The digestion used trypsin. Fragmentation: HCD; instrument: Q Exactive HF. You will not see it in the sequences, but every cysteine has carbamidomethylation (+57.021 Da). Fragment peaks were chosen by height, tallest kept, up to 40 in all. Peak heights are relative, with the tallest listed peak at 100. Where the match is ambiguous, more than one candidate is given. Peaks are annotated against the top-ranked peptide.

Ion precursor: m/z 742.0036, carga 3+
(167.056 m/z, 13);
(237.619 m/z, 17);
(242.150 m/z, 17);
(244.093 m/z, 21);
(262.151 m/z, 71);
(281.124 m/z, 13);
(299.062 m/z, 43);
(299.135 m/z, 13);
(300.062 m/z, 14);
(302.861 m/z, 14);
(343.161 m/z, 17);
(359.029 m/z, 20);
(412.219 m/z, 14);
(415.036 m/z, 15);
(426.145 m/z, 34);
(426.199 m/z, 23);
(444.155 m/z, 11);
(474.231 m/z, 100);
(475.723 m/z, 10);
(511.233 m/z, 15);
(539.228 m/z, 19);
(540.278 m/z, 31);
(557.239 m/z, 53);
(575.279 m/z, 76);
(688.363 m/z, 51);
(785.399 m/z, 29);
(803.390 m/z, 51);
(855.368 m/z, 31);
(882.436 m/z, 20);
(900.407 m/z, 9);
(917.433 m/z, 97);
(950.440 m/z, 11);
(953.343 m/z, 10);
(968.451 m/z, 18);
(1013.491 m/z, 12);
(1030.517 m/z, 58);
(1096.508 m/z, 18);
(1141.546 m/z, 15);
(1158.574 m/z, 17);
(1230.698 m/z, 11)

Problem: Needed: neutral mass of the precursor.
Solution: Computed: 2222.989 Da. Method: (m/z − 1.00728) × 3.

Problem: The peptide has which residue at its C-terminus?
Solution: That is arginine (R).

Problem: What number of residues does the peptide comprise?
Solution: Length: 19 residues.

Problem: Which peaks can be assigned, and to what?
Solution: {"474.23": "y4", "917.43": "y8", "575.28": "y5", "262.15": "y2", "1030.52": "y9", "557.24": "b5-H3PO4", "688.36": "y6", "803.39": "y7", "540.28": "internal-PSNLQ", "855.37": "b8-H3PO4", "785.40": "y14^2", "244.09": "b2", "1096.51": "b10-H3PO4", "968.45": "b9-H3PO4", "237.62": "y4^2", "242.15": "internal-LQ", "343.16": "internal-LND", "1158.57": "y10", "1141.55": "y10-NH3", "412.22": "internal-LPSN", "299.14": "internal-PSN", "281.12": "internal-PSN-H2O", "1013.49": "y9-NH3", "444.16": "b4-H3PO4", "953.34": "b8", "900.41": "y8-NH3"}

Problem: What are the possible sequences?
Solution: ENMS(ph)LPSNLQLNDLTPDSR
Confidence in the match: high

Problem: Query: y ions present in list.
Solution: y2, y4, y5, y6, y7, y8, y9, y10 and y14.

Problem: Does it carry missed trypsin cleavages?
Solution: No missed sites.

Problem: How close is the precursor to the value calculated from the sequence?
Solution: Taking 742.0032 as the calculated m/z, the error equals +0.5 ppm.

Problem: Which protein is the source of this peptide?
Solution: Transmembrane protein 25 (TMEM25, Q86YD3), residues 294 to 312.